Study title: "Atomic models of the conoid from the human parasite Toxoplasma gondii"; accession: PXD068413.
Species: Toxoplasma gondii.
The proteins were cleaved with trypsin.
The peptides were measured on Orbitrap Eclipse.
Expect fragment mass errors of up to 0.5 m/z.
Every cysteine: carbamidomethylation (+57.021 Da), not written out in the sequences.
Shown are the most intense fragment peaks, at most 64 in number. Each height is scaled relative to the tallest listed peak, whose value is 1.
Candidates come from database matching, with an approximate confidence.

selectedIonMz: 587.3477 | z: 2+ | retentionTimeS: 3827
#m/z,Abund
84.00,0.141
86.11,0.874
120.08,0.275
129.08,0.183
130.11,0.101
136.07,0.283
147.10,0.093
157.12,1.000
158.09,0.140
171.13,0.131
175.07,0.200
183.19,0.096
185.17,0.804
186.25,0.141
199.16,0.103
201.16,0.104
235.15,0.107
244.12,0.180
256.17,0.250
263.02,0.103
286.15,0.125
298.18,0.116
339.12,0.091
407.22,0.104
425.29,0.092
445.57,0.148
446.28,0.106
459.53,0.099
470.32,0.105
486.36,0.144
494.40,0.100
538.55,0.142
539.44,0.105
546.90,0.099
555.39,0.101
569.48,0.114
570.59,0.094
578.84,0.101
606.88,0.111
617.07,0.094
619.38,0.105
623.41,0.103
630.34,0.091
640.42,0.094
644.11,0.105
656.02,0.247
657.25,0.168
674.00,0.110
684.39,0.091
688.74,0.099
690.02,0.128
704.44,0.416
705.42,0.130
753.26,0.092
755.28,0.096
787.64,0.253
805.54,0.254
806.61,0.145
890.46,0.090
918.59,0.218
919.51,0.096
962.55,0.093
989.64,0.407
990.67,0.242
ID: ALALTPSLYPK - secure
PTMs: none
Theoretical neutral mass: 1172.6805 Da
Explained intensity: 49%
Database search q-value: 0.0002
From protein: RNA-editing substrate-binding complex 6 protein domain-containing protein (TGME49_254810, S8F752)
Position in protein: 382-392
Protein's organism: Toxoplasma gondii
Precursor neutral mass: 1172.681 Da
Marked peaks: 86.11 is immonium L/I | 136.07 is immonium Y | 147.10 is y1 | 157.12 is a2 | 185.17 is b2 | 244.12 is y2 | 256.17 is b3 | 407.22 is y3 | 470.32 is b5 | 704.44 is y6 | 705.42 is y6 13C | 805.54 is y7 | 806.61 is y7 13C | 918.59 is y8 | 919.51 is y8 13C | 989.64 is y9 | 990.67 is y9 13C